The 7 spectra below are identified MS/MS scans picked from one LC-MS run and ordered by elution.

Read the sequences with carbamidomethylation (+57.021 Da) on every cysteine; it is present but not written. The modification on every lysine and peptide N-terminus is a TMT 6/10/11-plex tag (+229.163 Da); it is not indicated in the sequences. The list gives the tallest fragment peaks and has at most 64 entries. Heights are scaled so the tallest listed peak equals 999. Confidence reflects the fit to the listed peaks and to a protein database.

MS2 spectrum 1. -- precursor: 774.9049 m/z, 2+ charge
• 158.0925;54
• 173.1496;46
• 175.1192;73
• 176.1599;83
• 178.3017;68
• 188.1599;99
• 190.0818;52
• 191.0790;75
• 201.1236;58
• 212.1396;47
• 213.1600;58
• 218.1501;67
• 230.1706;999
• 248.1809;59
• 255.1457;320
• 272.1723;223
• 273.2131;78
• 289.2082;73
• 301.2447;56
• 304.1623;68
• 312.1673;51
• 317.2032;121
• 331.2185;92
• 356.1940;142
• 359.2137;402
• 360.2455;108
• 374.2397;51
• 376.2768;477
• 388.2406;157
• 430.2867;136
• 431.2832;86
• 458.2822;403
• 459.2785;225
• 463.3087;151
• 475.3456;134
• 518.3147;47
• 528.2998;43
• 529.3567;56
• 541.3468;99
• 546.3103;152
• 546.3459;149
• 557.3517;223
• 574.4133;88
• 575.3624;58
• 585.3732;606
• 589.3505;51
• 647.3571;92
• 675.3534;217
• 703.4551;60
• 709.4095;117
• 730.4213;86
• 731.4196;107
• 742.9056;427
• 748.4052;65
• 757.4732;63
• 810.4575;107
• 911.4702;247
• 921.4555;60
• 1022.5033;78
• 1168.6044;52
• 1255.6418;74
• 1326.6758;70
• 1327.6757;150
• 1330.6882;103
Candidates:
1. SAASETYM[Oxidation]SK (0.99)
Monoisotopic mass: 1547.7907 Da | Protein's organism: Mus musculus | Neutral mass: 1547.795 Da
Fragment ions:
• 158.0925;54 [n/a]
• 173.1496;46 [n/a]
• 175.1192;73 [n/a]
• 176.1599;83 [n/a]
• 178.3017;68 [n/a]
• 188.1599;99 [n/a]
• 190.0818;52 [n/a]
• 191.0790;75 [n/a]
• 201.1236;58 [n/a]
• 212.1396;47 [n/a]
• 213.1600;58 [n/a]
• 218.1501;67 [n/a]
• 230.1706;999 [tag ion]
• 248.1809;59 [n/a]
• 255.1457;320 [n/a]
• 272.1723;223 [n/a]
• 273.2131;78 [n/a]
• 289.2082;73 [a1]
• 301.2447;56 [n/a]
• 304.1623;68 [n/a]
• 312.1673;51 [n/a]
• 317.2032;121 [b1]
• 331.2185;92 [n/a]
• 356.1940;142 [n/a]
• 359.2137;402 [n/a]
• 360.2455;108 [a2]
• 374.2397;51 [n/a]
• 376.2768;477 [y1]
• 388.2406;157 [b2]
• 430.2867;136 [n/a]
• 431.2832;86 [a3]
• 458.2822;403 [n/a]
• 459.2785;225 [b3]
• 463.3087;151 [y2]
• 475.3456;134 [n/a]
• 518.3147;47 [a4]
• 528.2998;43 [b4-H2O]
• 529.3567;56 [n/a]
• 541.3468;99 [n/a]
• 546.3103;152 [b4]
• 546.3459;149 [y3-CH4SO]
• 557.3517;223 [n/a]
• 574.4133;88 [n/a]
• 575.3624;58 [n/a]
• 585.3732;606 [n/a]
• 589.3505;51 [n/a]
• 647.3571;92 [a5]
• 675.3534;217 [b5]
• 703.4551;60 [n/a]
• 709.4095;117 [y4-CH4SO]
• 730.4213;86 [n/a]
• 731.4196;107 [n/a]
• 742.9056;427 [precursor-CH4SO 2+]
• 748.4052;65 [n/a]
• 757.4732;63 [n/a]
• 810.4575;107 [y5-CH4SO]
• 911.4702;247 [n/a]
• 921.4555;60 [b7-H2O]
• 1022.5033;78 [b8-CH4SO]
• 1168.6044;52 [y9-CH4SO]
• 1255.6418;74 [n/a]
• 1326.6758;70 [n/a]
• 1327.6757;150 [n/a]
• 1330.6882;103 [n/a]

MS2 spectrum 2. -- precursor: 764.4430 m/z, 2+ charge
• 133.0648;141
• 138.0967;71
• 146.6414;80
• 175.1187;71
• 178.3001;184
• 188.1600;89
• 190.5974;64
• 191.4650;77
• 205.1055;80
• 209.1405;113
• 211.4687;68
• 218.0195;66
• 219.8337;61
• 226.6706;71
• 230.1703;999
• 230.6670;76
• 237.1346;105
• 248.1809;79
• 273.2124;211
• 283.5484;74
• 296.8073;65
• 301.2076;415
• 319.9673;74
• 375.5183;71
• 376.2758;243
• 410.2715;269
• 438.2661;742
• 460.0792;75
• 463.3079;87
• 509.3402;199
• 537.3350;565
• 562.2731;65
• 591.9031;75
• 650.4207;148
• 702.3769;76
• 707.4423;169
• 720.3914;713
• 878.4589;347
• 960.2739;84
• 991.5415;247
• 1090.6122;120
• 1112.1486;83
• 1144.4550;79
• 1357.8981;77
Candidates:
1. AHVIGTPCSK (0.99)
Monoisotopic mass: 1526.8645 Da | Protein's organism: Mus musculus | Neutral mass: 1526.871 Da
Fragment ions:
• 133.0648;141 [n/a]
• 138.0967;71 [n/a]
• 146.6414;80 [n/a]
• 175.1187;71 [n/a]
• 178.3001;184 [n/a]
• 188.1600;89 [n/a]
• 190.5974;64 [n/a]
• 191.4650;77 [n/a]
• 205.1055;80 [n/a]
• 209.1405;113 [internal HV-CO]
• 211.4687;68 [n/a]
• 218.0195;66 [n/a]
• 219.8337;61 [n/a]
• 226.6706;71 [n/a]
• 230.1703;999 [tag ion]
• 230.6670;76 [n/a]
• 237.1346;105 [internal HV]
• 248.1809;79 [n/a]
• 273.2124;211 [a1]
• 283.5484;74 [n/a]
• 296.8073;65 [n/a]
• 301.2076;415 [b1]
• 319.9673;74 [n/a]
• 375.5183;71 [n/a]
• 376.2758;243 [y1]
• 410.2715;269 [a2]
• 438.2661;742 [b2]
• 460.0792;75 [n/a]
• 463.3079;87 [y2]
• 509.3402;199 [a3]
• 537.3350;565 [b3]
• 562.2731;65 [n/a]
• 591.9031;75 [n/a]
• 650.4207;148 [b4]
• 702.3769;76 [y4-H2O]
• 707.4423;169 [b5]
• 720.3914;713 [y4]
• 878.4589;347 [y6]
• 960.2739;84 [n/a]
• 991.5415;247 [y7]
• 1090.6122;120 [y8]
• 1112.1486;83 [n/a]
• 1144.4550;79 [n/a]
• 1357.8981;77 [n/a]

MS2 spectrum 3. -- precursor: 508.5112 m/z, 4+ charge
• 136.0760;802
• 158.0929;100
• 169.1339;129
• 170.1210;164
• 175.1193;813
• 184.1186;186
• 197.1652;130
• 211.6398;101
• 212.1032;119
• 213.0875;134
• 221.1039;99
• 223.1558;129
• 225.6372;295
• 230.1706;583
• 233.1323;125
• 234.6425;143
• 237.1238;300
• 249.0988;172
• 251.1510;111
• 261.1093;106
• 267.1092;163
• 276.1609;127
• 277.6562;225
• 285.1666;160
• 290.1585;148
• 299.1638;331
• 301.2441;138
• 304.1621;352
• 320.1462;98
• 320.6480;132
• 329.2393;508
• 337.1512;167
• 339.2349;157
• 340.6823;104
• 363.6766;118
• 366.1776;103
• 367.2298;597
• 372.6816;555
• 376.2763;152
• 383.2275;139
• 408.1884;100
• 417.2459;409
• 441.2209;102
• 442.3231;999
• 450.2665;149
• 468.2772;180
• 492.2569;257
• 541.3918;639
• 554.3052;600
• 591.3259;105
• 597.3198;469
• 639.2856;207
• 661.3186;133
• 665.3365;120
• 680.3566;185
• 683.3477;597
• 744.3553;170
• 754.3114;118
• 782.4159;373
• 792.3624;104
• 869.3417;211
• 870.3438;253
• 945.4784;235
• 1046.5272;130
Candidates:
1. HTEM[Oxidation]IQTYVEHIER (0.99)
Monoisotopic mass: 2030.0094 Da | Protein's organism: Mus musculus | Neutral mass: 2030.016 Da
Fragment ions:
• 136.0760;802 [imm. Y]
• 158.0929;100 [y1-NH3]
• 169.1339;129 [n/a]
• 170.1210;164 [n/a]
• 175.1193;813 [y1]
• 184.1186;186 [b1 2+]
• 197.1652;130 [n/a]
• 211.6398;101 [n/a]
• 212.1032;119 [n/a]
• 213.0875;134 [n/a]
• 221.1039;99 [n/a]
• 223.1558;129 [internal HI-CO]
• 225.6372;295 [b2-H2O 2+]
• 230.1706;583 [tag ion]
• 233.1323;125 [n/a]
• 234.6425;143 [b2 2+]
• 237.1238;300 [n/a]
• 249.0988;172 [internal EH-H2O]
• 251.1510;111 [internal HI]
• 261.1093;106 [n/a]
• 267.1092;163 [internal EH]
• 276.1609;127 [n/a]
• 277.6562;225 [y4 2+]
• 285.1666;160 [n/a]
• 290.1585;148 [b3-H2O 2+]
• 299.1638;331 [b3 2+]
• 301.2441;138 [n/a]
• 304.1621;352 [y2]
• 320.1462;98 [n/a]
• 320.6480;132 [n/a]
• 329.2393;508 [n/a]
• 337.1512;167 [n/a]
• 339.2349;157 [a1]
• 340.6823;104 [n/a]
• 363.6766;118 [b4-H2O 2+]
• 366.1776;103 [internal VEH]
• 367.2298;597 [b1]
• 372.6816;555 [b4 2+]
• 376.2763;152 [n/a]
• 383.2275;139 [n/a]
• 408.1884;100 [n/a]
• 417.2459;409 [y3]
• 441.2209;102 [n/a]
• 442.3231;999 [n/a]
• 450.2665;149 [b2-H2O]
• 468.2772;180 [b2]
• 492.2569;257 [n/a]
• 541.3918;639 [n/a]
• 554.3052;600 [y4]
• 591.3259;105 [n/a]
• 597.3198;469 [b3]
• 639.2856;207 [n/a]
• 661.3186;133 [n/a]
• 665.3365;120 [y5-H2O]
• 680.3566;185 [b4-CH4SO]
• 683.3477;597 [y5]
• 744.3553;170 [b4]
• 754.3114;118 [n/a]
• 782.4159;373 [y6]
• 792.3624;104 [n/a]
• 869.3417;211 [n/a]
• 870.3438;253 [n/a]
• 945.4784;235 [y7]
• 1046.5272;130 [y8]

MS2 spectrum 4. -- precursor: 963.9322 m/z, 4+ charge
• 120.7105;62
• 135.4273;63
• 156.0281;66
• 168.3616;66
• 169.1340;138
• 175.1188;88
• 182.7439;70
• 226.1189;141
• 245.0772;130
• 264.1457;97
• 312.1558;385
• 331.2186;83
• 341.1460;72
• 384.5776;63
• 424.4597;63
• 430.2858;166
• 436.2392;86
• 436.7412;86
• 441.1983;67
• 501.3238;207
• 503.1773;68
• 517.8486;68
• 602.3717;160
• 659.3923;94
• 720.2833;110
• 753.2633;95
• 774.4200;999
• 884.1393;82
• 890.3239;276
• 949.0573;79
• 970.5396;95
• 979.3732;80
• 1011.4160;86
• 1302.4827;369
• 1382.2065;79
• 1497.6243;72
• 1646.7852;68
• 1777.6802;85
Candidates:
1. TVATGDPVDEAAALPGHPQDTYDPEADHECCER (0.90)
Monoisotopic mass: 3851.6842 Da | Protein's organism: Mus musculus | Neutral mass: 3851.700 Da
Fragment ions:
• 120.7105;62 [n/a]
• 135.4273;63 [n/a]
• 156.0281;66 [n/a]
• 168.3616;66 [n/a]
• 169.1340;138 [n/a]
• 175.1188;88 [y1]
• 182.7439;70 [n/a]
• 226.1189;141 [internal PQ]
• 245.0772;130 [internal DE]
• 264.1457;97 [n/a]
• 312.1558;385 [internal DPV]
• 331.2186;83 [b1]
• 341.1460;72 [internal PQD]
• 384.5776;63 [n/a]
• 424.4597;63 [n/a]
• 430.2858;166 [b2]
• 436.2392;86 [n/a]
• 436.7412;86 [n/a]
• 441.1983;67 [internal PVDE]
• 501.3238;207 [b3]
• 503.1773;68 [y7 2+]
• 517.8486;68 [n/a]
• 602.3717;160 [b4]
• 659.3923;94 [b5]
• 720.2833;110 [y17 3+]
• 753.2633;95 [y5]
• 774.4200;999 [b6]
• 884.1393;82 [n/a]
• 890.3239;276 [y6]
• 949.0573;79 [n/a]
• 970.5396;95 [b8]
• 979.3732;80 [n/a]
• 1011.4160;86 [n/a]
• 1302.4827;369 [y10]
• 1382.2065;79 [n/a]
• 1497.6243;72 [n/a]
• 1646.7852;68 [n/a]
• 1777.6802;85 [n/a]

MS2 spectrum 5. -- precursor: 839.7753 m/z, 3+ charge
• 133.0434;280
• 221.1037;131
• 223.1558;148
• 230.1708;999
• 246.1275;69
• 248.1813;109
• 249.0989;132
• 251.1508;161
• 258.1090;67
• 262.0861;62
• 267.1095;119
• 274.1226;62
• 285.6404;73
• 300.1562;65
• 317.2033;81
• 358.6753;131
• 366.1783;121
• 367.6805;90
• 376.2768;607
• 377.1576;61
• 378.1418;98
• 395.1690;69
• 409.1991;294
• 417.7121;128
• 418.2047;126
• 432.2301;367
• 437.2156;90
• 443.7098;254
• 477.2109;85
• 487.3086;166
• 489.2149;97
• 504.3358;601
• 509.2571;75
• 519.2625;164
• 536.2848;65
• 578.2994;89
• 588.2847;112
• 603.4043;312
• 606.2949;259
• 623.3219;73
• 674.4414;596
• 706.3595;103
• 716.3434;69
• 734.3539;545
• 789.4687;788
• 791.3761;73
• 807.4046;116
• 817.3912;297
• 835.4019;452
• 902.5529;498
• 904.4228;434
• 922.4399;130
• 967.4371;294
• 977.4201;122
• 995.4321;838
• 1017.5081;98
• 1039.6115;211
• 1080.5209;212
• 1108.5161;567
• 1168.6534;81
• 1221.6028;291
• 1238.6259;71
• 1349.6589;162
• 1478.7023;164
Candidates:
1. SDSSQTCLLQEHLDAVQK (0.99)
Monoisotopic mass: 2516.2946 Da | Protein's organism: Mus musculus | Neutral mass: 2516.304 Da
Fragment ions:
• 133.0434;280 [imm. C(cam)]
• 221.1037;131 [n/a]
• 223.1558;148 [internal HL-CO]
• 230.1708;999 [tag ion]
• 246.1275;69 [internal CL-CO]
• 248.1813;109 [n/a]
• 249.0989;132 [internal EH-H2O]
• 251.1508;161 [internal HL]
• 258.1090;67 [internal QE]
• 262.0861;62 [internal TC]
• 267.1095;119 [internal EH]
• 274.1226;62 [internal CL]
• 285.6404;73 [n/a]
• 300.1562;65 [internal LDA]
• 317.2033;81 [b1]
• 358.6753;131 [n/a]
• 366.1783;121 [internal HLD]
• 367.6805;90 [n/a]
• 376.2768;607 [y1]
• 377.1576;61 [internal QEH-H2O]
• 378.1418;98 [n/a]
• 395.1690;69 [internal QEH]
• 409.1991;294 [n/a]
• 417.7121;128 [n/a]
• 418.2047;126 [n/a]
• 432.2301;367 [b2]
• 437.2156;90 [internal HLDA]
• 443.7098;254 [n/a]
• 477.2109;85 [n/a]
• 487.3086;166 [y2-NH3]
• 489.2149;97 [n/a]
• 504.3358;601 [y2]
• 509.2571;75 [n/a]
• 519.2625;164 [b3]
• 536.2848;65 [n/a]
• 578.2994;89 [a4]
• 588.2847;112 [b4-H2O]
• 603.4043;312 [y3]
• 606.2949;259 [b4]
• 623.3219;73 [n/a]
• 674.4414;596 [y4]
• 706.3595;103 [a5]
• 716.3434;69 [b5-H2O]
• 734.3539;545 [b5]
• 789.4687;788 [y5]
• 791.3761;73 [n/a]
• 807.4046;116 [a6]
• 817.3912;297 [b6-H2O]
• 835.4019;452 [b6]
• 902.5529;498 [y6]
• 904.4228;434 [n/a]
• 922.4399;130 [b14 2+]
• 967.4371;294 [a7]
• 977.4201;122 [b7-H2O]
• 995.4321;838 [b7]
• 1017.5081;98 [n/a]
• 1039.6115;211 [y7]
• 1080.5209;212 [a8]
• 1108.5161;567 [b8]
• 1168.6534;81 [y8]
• 1221.6028;291 [b9]
• 1238.6259;71 [n/a]
• 1349.6589;162 [b10]
• 1478.7023;164 [b11]

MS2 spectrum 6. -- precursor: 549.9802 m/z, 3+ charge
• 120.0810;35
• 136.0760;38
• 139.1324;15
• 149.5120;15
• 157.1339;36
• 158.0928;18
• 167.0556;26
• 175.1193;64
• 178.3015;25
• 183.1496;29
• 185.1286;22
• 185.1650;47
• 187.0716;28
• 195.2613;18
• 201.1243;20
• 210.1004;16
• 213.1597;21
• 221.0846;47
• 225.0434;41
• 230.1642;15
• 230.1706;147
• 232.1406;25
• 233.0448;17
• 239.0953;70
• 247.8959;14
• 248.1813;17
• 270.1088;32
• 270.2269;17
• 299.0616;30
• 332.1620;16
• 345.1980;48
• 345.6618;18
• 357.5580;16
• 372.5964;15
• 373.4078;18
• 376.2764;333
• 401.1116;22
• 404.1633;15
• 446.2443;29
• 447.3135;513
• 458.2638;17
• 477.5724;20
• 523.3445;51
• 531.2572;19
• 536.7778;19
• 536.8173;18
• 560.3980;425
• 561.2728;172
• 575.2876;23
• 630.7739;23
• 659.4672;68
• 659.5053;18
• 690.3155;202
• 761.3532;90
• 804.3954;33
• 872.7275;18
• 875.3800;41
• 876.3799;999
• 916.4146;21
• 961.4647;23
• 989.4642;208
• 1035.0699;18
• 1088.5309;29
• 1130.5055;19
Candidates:
1. DTDEADLVLAK (0.99)
Monoisotopic mass: 1646.9133 Da | Protein's organism: Mus musculus | Neutral mass: 1646.919 Da
Fragment ions:
• 120.0810;35 [n/a]
• 136.0760;38 [n/a]
• 139.1324;15 [n/a]
• 149.5120;15 [n/a]
• 157.1339;36 [internal LA-CO]
• 158.0928;18 [n/a]
• 167.0556;26 [n/a]
• 175.1193;64 [n/a]
• 178.3015;25 [n/a]
• 183.1496;29 [n/a]
• 185.1286;22 [internal LA]
• 185.1650;47 [internal LV-CO]
• 187.0716;28 [internal AD]
• 195.2613;18 [n/a]
• 201.1243;20 [n/a]
• 210.1004;16 [n/a]
• 213.1597;21 [internal LV]
• 221.0846;47 [n/a]
• 225.0434;41 [n/a]
• 230.1642;15 [n/a]
• 230.1706;147 [tag ion]
• 232.1406;25 [n/a]
• 233.0448;17 [n/a]
• 239.0953;70 [n/a]
• 247.8959;14 [n/a]
• 248.1813;17 [n/a]
• 270.1088;32 [n/a]
• 270.2269;17 [n/a]
• 299.0616;30 [n/a]
• 332.1620;16 [n/a]
• 345.1980;48 [b1]
• 345.6618;18 [n/a]
• 357.5580;16 [n/a]
• 372.5964;15 [n/a]
• 373.4078;18 [n/a]
• 376.2764;333 [y1]
• 401.1116;22 [n/a]
• 404.1633;15 [n/a]
• 446.2443;29 [b2]
• 447.3135;513 [y2]
• 458.2638;17 [n/a]
• 477.5724;20 [n/a]
• 523.3445;51 [n/a]
• 531.2572;19 [n/a]
• 536.7778;19 [n/a]
• 536.8173;18 [n/a]
• 560.3980;425 [y3]
• 561.2728;172 [b3]
• 575.2876;23 [n/a]
• 630.7739;23 [n/a]
• 659.4672;68 [y4]
• 659.5053;18 [n/a]
• 690.3155;202 [b4]
• 761.3532;90 [b5]
• 804.3954;33 [n/a]
• 872.7275;18 [n/a]
• 875.3800;41 [n/a]
• 876.3799;999 [b6]
• 916.4146;21 [n/a]
• 961.4647;23 [a7]
• 989.4642;208 [b7]
• 1035.0699;18 [n/a]
• 1088.5309;29 [b8]
• 1130.5055;19 [n/a]

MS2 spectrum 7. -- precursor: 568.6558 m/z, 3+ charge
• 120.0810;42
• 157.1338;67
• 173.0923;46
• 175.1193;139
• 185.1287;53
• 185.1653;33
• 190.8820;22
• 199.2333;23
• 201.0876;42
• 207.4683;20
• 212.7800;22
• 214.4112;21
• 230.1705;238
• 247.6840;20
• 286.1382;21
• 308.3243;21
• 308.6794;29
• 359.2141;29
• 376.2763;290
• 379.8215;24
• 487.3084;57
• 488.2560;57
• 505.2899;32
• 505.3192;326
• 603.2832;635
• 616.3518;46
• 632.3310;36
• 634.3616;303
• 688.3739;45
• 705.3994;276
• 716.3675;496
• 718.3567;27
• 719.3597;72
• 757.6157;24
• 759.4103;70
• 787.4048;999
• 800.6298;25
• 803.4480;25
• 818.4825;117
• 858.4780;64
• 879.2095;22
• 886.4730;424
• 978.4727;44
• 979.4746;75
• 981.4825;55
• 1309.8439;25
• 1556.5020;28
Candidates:
1. EEDIAVLAEEK (0.99)
Monoisotopic mass: 1702.9395 Da | Protein's organism: Mus musculus | Neutral mass: 1702.946 Da
Fragment ions:
• 120.0810;42 [n/a]
• 157.1338;67 [internal IA-CO]
• 173.0923;46 [internal AE-CO]
• 175.1193;139 [n/a]
• 185.1287;53 [internal IA]
• 185.1653;33 [n/a]
• 190.8820;22 [n/a]
• 199.2333;23 [n/a]
• 201.0876;42 [internal AE]
• 207.4683;20 [n/a]
• 212.7800;22 [n/a]
• 214.4112;21 [n/a]
• 230.1705;238 [tag ion]
• 247.6840;20 [n/a]
• 286.1382;21 [n/a]
• 308.3243;21 [n/a]
• 308.6794;29 [y3-H2O 2+]
• 359.2141;29 [b1]
• 376.2763;290 [y1]
• 379.8215;24 [n/a]
• 487.3084;57 [y2-H2O]
• 488.2560;57 [b2]
• 505.2899;32 [n/a]
• 505.3192;326 [y2]
• 603.2832;635 [b3]
• 616.3518;46 [y3-H2O]
• 632.3310;36 [n/a]
• 634.3616;303 [y3]
• 688.3739;45 [y4-NH3]
• 705.3994;276 [y4]
• 716.3675;496 [b4]
• 718.3567;27 [n/a]
• 719.3597;72 [n/a]
• 757.6157;24 [n/a]
• 759.4103;70 [a5]
• 787.4048;999 [b5]
• 800.6298;25 [n/a]
• 803.4480;25 [n/a]
• 818.4825;117 [y5]
• 858.4780;64 [a6]
• 879.2095;22 [n/a]
• 886.4730;424 [b6]
• 978.4727;44 [n/a]
• 979.4746;75 [n/a]
• 981.4825;55 [n/a]
• 1309.8439;25 [n/a]
• 1556.5020;28 [n/a]

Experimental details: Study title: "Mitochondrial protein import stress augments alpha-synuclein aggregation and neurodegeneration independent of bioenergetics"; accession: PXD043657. The sample was obtained from Mus musculus. Experimental condition: material: spinal cord, Triton X-100 insoluble fraction; extract: 0.5% Triton X-100 insoluble fraction. Protease used: trypsin. MS instrument: Orbitrap Fusion Lumos.